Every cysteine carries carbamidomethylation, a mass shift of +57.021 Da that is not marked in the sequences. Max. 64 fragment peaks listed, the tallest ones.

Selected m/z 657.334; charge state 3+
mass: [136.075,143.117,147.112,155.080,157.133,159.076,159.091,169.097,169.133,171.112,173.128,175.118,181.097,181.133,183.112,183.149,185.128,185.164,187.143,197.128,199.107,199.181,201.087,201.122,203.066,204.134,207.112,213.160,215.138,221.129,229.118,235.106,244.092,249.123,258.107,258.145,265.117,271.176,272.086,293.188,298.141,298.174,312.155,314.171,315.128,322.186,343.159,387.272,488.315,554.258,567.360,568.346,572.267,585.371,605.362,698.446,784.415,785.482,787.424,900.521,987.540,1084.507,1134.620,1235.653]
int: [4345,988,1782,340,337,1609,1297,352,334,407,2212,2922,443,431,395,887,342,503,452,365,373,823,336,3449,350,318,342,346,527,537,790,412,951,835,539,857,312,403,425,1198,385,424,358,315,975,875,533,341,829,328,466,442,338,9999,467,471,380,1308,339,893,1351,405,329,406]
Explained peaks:
m/z 585.371: y5
m/z 136.075: immonium Y
m/z 201.122: internal SL
m/z 175.118: y1
m/z 173.128: internal SL-28
m/z 159.076: b2
m/z 987.540: y9
m/z 785.482: y7
m/z 293.188: y5^2+
m/z 143.117: internal AV-28
m/z 315.128: internal DQA
m/z 244.092: internal DQ
m/z 900.521: y8
m/z 258.145: b3
m/z 249.123: internal TF
m/z 488.315: y4
m/z 221.129: internal TF-28
m/z 343.159: internal VDQ
m/z 185.164: internal VI-28
m/z 698.446: y6
m/z 567.360: y5-18
m/z 181.097: internal PT-18
m/z 568.346: y5-17
m/z 298.174: internal SLP
m/z 235.106: internal AY
m/z 171.112: internal AV
m/z 1235.653: y11
m/z 271.176: y2-17
m/z 183.112: internal SL-18
m/z 199.107: internal PT
m/z 203.066: internal SD
m/z 213.160: internal VI
m/z 207.112: internal AY-28
m/z 387.272: y3
m/z 572.267: b6
m/z 1134.620: y10
m/z 554.258: b6-18
m/z 265.117: internal YT
What it could be:
  SAVDQAYTFSDSLPTVIR - 99%
PTMs: none
Elemental formula: C87H136N22O30
Calculated monoisotopic mass: 1968.9793 Da
Intensity explained: 75%
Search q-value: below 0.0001
Protein match: Exocyst complex subunit EXOC6/Sec15 C-terminal domain-containing protein (PHATRDRAFT_42858, B7FPT6)
Protein positions: 747-764
Stretches of unproven order: S1-A2, D4-A6, V16-I17

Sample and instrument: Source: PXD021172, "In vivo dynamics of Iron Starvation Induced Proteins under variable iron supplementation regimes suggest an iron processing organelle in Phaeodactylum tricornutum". The sample was sourced from Phaeodactylum tricornutum. Sample conditions: material: cells. Cleavage enzyme: trypsin. These spectra were measured on Q Exactive Plus.